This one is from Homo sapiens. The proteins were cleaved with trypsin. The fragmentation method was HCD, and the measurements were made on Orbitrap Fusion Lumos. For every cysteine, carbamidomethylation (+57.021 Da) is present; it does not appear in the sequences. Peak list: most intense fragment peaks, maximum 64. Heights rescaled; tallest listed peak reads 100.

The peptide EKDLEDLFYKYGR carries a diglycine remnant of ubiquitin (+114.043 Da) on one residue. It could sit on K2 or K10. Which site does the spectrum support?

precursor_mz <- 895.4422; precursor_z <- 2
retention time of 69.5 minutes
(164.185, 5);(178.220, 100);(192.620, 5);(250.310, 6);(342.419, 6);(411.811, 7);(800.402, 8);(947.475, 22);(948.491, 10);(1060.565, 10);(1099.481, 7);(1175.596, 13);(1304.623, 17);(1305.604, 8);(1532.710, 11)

Supporting ion data: y(6) at 947.475, y(8) at 1175.596 and y(9) at 1304.623. Fit: K10, not K2. The modified site is K10, giving EKDLEDLFYK[GG]YGR.

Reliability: 99%
Labelled peaks: 800.402 is y(5); 947.475 is y(6); 1060.565 is y(7); 1175.596 is y(8); 1304.623 is y(9); 1532.710 is y(11)